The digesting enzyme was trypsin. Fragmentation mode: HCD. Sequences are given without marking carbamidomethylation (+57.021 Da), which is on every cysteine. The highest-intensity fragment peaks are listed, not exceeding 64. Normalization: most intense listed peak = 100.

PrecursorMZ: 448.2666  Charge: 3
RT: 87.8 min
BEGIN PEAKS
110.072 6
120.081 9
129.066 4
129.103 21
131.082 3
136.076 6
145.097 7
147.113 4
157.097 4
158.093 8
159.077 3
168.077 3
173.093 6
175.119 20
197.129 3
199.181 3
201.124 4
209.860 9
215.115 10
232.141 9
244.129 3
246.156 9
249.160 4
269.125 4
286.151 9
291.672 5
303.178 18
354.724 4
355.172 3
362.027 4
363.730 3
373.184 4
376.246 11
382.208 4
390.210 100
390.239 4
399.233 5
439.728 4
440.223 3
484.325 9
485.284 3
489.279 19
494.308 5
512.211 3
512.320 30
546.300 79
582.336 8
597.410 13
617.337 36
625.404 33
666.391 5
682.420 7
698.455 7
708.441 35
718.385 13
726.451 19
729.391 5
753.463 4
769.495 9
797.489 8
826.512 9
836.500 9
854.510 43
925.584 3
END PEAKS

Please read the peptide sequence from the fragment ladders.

For precursor m/z 448.2666 and charge 3+: neutral mass 1341.778 Da.

y series from the C-terminal end, starting value H2O + H+ (19.018):
y1 175.119: +156.101 = R
y2 232.141: +57.022 = G
y3 303.178: +71.037 = A
y4 390.210: +87.032 = S
y5 489.279: +99.069 = V
y6 546.300: +57.021 = G
y7 617.337: +71.037 = A
y8 718.385: +101.048 = T
Taking the last y ion from MH+ leaves 624.40 = a stretch of undetermined residues

The b ladder begins at 1.007 (a proton) and is read from the N-terminus:
b2 286.151: +285.144 = maybe E + R, or V + W; order not shown
b3 399.233: +113.082 = L/I
b4 512.320: +113.087 = L/I
b5 625.404: +113.084 = L/I
b6 726.451: +101.047 = T
b7 797.489: +71.038 = A
b8 854.510: +57.021 = G

Sequence with mass gaps: {285.144}LLLTAGVSAGR. L = Leu or Ile.

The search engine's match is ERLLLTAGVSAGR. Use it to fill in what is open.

ER weighs 285.144, for the gap of 285.144.
Its calculated mass is 1341.773 Da, and the precursor gives 1341.778.

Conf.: very high, 99%
Peak assignments:
129.066 → int(AG)
129.103 → int(GV-CO)
131.082 → int(SA-CO)
145.097 → int(TA-CO)
157.097 → int(GV)
158.093 → y1-NH3
159.077 → int(SA)
173.093 → int(TA)
175.119 → y1
215.115 → y2-NH3
232.141 → y2
244.129 → int(GVS)
269.125 → b2-NH3
286.151 → b2
303.178 → y3
354.724 → b6-H2O++
363.730 → b6++
373.184 → y4-NH3
382.208 → b3-NH3
390.210 → y4
390.239 → b7-H2O++
399.233 → b3
484.325 → a4
489.279 → y5
494.308 → b4-H2O
512.320 → b4
546.300 → y6
597.410 → a5
617.337 → y7
625.404 → b5
698.455 → a6
708.441 → b6-H2O
718.385 → y8
726.451 → b6
769.495 → a7
797.489 → b7
826.512 → a8
836.500 → b8-H2O
854.510 → b8